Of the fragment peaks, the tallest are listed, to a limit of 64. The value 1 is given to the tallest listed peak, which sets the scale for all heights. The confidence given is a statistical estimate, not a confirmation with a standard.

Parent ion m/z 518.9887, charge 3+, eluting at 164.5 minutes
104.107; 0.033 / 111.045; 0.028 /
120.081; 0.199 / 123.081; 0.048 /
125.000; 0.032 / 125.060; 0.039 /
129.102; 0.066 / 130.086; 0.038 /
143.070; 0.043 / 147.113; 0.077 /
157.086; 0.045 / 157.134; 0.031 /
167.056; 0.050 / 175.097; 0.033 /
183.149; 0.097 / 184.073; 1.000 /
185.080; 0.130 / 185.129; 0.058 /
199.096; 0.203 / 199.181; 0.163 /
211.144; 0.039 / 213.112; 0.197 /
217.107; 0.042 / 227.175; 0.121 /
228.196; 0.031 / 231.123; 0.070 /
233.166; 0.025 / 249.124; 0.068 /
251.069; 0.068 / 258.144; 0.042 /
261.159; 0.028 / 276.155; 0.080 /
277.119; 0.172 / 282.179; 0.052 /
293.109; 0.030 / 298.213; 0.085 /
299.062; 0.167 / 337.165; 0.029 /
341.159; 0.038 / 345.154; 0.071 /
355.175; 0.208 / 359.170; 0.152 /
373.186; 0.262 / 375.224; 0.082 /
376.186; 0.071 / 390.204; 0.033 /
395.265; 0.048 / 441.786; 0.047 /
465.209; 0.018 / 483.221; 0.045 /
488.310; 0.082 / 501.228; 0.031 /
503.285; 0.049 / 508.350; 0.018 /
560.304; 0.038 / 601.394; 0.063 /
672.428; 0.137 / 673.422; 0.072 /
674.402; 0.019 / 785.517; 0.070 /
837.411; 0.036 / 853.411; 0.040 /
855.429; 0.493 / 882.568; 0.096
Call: LLFEVAPLALLVEK, secure
PTMs: none | Theoretical neutral mass: 1553.9433 Da | Mass error: +0.6 ppm | Explained intensity: 28% | Cleavages seen: 10 of 13 | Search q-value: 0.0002 | Protein's organism: Chlorella vulgaris
Labelled peaks:
y1	147.113
y2	276.155
y3	375.224
y4	488.310
y5	601.394
y6	672.428
y7	785.517
y8	882.568
y8^2+	441.786
b2	227.175
b4	503.285
y1-H2O	129.102
y1-NH3	130.086
y2-H2O	258.144
a2	199.181
int. APL	282.179
int. LAL	298.213
int. FEV	376.186
int. LFE	390.204
int. PLAL	395.265
int. PLALL	508.350
imm. F	120.081

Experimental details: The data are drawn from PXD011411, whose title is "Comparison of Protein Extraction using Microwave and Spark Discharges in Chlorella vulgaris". Derived from Chlorella vulgaris. Recorded for this sample: material: whole cells; treatment: spark discharge; extract: pellet; time: directly processed. Digestion enzyme: trypsin. Fragmentation was carried out by HCD, with Q Exactive as the instrument.